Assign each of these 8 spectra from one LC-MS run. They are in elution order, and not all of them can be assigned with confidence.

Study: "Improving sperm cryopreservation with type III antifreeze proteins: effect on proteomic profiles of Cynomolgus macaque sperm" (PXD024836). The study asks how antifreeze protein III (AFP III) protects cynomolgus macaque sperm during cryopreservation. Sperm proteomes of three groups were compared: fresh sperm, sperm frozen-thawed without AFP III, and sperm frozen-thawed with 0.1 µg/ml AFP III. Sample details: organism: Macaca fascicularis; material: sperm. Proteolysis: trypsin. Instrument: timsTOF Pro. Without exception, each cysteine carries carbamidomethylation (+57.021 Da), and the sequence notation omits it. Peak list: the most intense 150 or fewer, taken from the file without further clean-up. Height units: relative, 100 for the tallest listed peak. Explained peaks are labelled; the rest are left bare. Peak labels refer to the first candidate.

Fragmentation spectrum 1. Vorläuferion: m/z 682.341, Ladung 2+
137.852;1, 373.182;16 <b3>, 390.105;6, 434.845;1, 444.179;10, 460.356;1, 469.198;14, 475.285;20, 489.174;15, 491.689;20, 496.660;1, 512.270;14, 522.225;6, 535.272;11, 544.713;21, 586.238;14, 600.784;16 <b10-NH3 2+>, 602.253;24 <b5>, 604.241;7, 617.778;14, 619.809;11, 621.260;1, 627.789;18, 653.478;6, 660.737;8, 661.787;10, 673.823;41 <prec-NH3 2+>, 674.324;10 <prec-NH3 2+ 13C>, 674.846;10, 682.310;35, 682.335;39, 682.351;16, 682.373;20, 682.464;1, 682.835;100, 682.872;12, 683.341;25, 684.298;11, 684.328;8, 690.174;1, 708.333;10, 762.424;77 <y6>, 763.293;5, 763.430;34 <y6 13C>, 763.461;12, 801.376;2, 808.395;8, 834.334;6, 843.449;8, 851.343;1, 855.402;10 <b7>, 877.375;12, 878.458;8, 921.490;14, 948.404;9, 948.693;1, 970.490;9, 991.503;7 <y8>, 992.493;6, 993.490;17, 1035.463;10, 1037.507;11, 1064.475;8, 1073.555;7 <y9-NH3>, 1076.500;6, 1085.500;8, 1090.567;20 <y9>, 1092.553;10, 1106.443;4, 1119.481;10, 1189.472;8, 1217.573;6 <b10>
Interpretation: CLVNDPRPQHK
Estimated confidence: 98%
Close rivals: none close
PTMs: only the fixed ones | Bonds covered: 5 of 10 | Measured neutral mass: 1362.667 Da

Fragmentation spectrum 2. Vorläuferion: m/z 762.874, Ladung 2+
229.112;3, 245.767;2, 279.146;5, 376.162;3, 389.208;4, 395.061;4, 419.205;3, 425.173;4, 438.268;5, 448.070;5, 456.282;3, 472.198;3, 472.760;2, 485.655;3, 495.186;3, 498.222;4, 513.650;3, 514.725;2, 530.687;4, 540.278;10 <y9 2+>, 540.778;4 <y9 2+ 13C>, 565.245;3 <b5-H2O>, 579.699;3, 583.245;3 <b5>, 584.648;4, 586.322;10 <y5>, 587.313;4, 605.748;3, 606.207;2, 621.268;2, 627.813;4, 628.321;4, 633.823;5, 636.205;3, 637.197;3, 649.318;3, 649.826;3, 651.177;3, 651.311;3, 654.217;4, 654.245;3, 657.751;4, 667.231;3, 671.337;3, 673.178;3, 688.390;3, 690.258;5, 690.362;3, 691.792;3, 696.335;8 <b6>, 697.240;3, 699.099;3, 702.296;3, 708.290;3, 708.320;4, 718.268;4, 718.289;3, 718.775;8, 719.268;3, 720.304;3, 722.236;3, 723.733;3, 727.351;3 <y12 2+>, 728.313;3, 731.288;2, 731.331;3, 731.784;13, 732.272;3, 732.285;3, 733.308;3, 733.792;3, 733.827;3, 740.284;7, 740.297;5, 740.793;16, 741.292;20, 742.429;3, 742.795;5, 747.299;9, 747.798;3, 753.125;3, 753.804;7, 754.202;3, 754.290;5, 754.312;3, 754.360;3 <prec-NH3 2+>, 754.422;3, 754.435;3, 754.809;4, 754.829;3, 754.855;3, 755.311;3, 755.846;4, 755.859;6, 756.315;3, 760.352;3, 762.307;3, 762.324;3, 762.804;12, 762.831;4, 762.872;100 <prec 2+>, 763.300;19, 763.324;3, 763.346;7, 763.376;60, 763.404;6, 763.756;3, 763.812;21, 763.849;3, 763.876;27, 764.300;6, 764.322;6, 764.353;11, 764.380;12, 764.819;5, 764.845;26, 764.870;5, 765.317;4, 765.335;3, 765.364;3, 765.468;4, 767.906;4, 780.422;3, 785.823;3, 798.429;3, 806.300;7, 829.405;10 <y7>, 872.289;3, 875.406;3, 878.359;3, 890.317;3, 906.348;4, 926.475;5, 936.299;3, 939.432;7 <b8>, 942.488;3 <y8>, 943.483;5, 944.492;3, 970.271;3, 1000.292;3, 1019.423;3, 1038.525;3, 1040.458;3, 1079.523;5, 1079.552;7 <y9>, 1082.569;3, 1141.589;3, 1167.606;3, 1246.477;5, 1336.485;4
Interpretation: ASTWHLQDQPVSR
Estimated confidence: 80%
Close rivals: none close
Measured neutral mass: 1523.733 Da

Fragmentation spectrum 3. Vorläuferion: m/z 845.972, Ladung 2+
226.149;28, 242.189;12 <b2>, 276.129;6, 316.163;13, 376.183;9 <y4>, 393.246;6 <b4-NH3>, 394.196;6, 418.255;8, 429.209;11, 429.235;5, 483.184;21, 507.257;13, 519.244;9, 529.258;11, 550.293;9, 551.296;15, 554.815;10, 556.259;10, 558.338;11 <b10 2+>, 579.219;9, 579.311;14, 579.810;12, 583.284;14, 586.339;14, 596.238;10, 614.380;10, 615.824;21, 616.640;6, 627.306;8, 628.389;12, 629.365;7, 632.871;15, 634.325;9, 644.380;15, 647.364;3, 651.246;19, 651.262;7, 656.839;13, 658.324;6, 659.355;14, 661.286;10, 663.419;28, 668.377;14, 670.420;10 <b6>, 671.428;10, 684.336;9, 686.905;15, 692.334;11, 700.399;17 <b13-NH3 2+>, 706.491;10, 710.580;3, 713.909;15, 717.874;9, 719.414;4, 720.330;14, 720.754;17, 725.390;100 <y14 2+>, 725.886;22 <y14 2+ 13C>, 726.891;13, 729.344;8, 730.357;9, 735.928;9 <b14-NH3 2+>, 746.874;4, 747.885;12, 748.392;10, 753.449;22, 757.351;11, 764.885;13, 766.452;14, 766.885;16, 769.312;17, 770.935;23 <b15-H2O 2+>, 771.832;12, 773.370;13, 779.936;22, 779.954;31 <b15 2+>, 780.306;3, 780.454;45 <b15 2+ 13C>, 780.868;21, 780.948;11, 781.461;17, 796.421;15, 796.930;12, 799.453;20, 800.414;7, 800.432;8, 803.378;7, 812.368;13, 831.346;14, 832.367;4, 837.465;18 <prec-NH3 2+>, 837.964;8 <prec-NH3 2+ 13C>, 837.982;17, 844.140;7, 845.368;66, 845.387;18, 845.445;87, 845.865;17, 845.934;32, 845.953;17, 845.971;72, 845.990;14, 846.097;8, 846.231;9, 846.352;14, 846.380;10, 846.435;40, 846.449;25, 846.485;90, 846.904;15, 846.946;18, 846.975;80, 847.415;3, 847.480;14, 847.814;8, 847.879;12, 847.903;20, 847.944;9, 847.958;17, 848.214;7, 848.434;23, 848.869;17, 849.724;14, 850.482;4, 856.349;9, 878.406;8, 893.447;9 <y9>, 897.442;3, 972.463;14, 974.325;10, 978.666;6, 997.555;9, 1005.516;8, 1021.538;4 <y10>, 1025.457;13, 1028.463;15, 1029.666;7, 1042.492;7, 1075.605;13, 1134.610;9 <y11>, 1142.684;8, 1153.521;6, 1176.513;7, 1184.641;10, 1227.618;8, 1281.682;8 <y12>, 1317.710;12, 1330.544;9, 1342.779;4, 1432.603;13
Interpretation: LKPAFIKPYGTVTAAN
Estimated confidence: 99%
Close rivals: none close
PTMs: none | Bonds covered: 8 of 15 | Measured neutral mass: 1689.929 Da

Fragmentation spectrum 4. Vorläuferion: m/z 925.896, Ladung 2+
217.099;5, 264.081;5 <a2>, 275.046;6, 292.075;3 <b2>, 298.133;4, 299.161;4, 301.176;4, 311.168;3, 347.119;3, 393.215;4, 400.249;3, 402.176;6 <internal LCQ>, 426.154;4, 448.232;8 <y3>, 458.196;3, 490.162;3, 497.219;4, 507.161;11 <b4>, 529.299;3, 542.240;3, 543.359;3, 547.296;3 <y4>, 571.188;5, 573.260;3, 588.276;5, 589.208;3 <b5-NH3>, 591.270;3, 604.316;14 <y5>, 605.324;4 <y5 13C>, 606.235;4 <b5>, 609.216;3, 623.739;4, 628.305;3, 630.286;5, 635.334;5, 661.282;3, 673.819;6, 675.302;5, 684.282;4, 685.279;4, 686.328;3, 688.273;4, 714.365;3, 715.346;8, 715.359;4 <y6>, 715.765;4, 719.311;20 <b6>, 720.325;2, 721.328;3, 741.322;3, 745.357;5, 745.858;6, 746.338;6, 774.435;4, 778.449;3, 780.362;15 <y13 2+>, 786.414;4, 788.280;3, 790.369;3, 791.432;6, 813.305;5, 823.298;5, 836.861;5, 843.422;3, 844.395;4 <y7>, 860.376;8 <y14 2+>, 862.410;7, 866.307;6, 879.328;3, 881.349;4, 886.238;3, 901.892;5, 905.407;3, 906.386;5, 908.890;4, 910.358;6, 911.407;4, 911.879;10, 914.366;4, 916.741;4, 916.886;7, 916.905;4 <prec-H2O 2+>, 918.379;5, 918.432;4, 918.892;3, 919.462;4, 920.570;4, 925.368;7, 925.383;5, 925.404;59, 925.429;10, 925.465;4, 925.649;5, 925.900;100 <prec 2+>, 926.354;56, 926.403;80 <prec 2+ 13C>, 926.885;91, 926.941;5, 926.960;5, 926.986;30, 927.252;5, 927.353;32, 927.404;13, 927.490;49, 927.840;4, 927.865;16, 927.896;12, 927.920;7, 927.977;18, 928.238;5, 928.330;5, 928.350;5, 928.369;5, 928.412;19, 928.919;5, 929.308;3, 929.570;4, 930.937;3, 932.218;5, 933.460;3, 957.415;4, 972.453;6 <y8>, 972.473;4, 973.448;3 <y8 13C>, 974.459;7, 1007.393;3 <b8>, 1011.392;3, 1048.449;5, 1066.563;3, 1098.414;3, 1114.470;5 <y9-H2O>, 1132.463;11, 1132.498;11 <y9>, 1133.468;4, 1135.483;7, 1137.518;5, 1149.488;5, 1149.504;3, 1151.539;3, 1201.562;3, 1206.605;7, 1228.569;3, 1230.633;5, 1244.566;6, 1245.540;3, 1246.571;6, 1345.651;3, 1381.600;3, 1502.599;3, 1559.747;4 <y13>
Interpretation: MCSQVLCQEQ(-17.03)GVCIR
Estimated confidence: 75%
Close rivals: none close
Measured neutral mass: 1849.777 Da

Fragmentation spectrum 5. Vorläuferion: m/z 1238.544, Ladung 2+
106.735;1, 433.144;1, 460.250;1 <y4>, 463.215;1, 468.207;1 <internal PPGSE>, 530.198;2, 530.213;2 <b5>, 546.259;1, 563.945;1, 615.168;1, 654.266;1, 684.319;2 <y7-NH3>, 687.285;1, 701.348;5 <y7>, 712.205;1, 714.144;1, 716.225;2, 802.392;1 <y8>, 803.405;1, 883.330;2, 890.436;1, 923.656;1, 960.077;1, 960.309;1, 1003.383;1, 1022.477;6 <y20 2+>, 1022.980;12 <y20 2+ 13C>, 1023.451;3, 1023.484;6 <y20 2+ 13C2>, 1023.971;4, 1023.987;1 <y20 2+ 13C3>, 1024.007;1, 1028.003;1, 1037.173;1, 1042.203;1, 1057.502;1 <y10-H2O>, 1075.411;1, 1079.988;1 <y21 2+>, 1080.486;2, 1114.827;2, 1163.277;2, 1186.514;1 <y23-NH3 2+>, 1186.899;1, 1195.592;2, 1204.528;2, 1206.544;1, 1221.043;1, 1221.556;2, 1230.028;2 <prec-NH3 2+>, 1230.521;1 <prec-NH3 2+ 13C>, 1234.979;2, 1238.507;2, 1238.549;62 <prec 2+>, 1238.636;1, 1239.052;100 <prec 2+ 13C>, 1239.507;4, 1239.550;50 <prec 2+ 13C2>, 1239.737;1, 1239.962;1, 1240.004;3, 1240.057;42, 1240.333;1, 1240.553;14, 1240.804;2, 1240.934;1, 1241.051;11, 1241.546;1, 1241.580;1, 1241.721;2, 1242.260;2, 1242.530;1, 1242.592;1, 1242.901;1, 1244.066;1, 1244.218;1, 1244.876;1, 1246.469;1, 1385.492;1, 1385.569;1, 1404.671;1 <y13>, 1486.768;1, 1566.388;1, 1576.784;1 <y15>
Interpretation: STEDPPGSEATLSQ(+0.98)WSTPGSTPSR
Estimated confidence: 55%
Close rivals: none close
Measured neutral mass: 2475.073 Da

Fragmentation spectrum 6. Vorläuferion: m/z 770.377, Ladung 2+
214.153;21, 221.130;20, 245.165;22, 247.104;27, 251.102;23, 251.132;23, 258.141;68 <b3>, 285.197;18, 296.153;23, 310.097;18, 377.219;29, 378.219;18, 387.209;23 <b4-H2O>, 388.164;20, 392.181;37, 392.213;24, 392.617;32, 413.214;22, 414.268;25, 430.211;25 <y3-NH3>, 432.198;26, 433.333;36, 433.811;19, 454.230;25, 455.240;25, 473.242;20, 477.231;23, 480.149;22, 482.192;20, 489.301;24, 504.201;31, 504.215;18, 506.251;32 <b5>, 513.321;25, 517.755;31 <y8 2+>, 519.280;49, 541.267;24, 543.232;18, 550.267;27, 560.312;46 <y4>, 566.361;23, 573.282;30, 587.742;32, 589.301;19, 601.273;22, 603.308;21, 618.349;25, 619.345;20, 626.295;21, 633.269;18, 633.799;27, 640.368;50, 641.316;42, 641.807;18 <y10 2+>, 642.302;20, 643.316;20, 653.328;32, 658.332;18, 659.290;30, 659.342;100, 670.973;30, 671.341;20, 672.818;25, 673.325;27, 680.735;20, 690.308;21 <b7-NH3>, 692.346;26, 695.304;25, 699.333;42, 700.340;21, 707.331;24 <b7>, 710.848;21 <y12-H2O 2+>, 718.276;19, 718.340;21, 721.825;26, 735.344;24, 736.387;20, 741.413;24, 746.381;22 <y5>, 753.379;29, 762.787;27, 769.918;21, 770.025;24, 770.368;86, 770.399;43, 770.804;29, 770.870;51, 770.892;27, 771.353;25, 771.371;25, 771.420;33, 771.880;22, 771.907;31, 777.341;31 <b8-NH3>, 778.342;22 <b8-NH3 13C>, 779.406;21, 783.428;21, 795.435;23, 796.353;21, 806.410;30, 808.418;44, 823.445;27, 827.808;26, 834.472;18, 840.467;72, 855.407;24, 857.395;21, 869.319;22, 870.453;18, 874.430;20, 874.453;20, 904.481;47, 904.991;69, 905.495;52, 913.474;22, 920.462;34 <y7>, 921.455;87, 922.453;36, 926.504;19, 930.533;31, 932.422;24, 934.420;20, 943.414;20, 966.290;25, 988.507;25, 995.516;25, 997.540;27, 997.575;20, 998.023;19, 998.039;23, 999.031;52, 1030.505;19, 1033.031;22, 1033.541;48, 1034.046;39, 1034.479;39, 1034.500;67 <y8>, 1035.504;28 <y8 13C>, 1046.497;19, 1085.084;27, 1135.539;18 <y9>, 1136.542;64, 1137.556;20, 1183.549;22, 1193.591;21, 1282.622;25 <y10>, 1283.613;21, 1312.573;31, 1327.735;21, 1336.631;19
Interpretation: TGVFTNSSWLWNK
Estimated confidence: 50%
Close rivals: none close
Measured neutral mass: 1538.739 Da

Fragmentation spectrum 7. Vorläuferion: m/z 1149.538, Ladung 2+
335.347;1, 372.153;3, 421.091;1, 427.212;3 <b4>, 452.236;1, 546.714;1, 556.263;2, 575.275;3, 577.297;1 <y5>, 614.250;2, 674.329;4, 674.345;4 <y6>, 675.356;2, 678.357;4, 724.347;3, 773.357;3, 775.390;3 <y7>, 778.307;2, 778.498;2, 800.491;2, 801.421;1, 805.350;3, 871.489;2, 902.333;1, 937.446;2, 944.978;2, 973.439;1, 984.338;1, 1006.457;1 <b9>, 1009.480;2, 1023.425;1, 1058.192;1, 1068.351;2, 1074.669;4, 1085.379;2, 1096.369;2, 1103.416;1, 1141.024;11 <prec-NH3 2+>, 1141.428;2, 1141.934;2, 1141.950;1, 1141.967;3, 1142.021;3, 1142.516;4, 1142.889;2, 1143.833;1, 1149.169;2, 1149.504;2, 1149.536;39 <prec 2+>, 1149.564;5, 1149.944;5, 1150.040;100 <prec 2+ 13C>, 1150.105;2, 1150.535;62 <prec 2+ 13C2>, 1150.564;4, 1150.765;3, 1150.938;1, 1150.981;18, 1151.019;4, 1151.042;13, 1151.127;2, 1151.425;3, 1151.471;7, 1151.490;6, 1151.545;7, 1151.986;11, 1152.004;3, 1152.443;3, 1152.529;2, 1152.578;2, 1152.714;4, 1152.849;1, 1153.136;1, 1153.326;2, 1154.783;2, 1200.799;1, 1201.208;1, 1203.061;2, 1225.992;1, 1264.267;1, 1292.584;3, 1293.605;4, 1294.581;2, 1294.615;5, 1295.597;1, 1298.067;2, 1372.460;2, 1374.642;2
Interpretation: PISEETTTFPTGDFTPEIGMK
Estimated confidence: 75%
Close rivals: none close
Measured neutral mass: 2297.061 Da

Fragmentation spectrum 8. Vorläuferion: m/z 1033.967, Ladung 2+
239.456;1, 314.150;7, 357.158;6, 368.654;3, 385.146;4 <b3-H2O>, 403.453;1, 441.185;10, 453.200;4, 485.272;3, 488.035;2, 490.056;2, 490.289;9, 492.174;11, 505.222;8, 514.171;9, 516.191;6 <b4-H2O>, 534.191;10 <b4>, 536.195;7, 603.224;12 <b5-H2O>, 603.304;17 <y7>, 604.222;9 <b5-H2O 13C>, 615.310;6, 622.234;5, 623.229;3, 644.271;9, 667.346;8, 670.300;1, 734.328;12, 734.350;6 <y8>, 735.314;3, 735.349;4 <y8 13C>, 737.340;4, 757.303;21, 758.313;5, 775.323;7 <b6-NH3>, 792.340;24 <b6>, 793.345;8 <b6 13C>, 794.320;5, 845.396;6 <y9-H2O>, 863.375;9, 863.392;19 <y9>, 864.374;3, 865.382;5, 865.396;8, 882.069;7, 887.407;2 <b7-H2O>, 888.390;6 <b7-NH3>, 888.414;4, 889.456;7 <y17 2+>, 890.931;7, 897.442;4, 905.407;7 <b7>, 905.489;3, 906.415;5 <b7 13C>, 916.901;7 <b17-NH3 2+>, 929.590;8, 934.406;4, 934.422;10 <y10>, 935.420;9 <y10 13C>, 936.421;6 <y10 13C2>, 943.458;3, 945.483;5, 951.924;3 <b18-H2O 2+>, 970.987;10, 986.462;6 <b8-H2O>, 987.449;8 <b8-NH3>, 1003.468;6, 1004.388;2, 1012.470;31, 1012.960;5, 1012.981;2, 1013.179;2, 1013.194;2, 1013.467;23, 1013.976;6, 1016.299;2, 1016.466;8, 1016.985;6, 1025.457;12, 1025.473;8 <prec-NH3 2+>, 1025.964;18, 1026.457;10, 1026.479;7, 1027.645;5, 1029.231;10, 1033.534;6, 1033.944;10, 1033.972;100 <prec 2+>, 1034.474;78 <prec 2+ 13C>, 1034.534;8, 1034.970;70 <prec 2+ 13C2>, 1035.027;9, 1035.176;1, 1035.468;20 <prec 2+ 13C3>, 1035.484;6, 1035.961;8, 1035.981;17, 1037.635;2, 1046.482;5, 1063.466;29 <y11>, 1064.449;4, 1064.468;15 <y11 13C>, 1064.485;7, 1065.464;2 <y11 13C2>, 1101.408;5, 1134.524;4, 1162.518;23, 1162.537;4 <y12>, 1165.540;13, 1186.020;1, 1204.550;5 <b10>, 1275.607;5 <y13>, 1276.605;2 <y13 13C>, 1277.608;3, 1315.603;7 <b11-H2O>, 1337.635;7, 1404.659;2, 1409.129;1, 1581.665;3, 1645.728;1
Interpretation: ECLMSK(+43.01)LVEAEMDGAAAAK
Estimated confidence: 40%
Close rivals: none close
Measured neutral mass: 2065.919 Da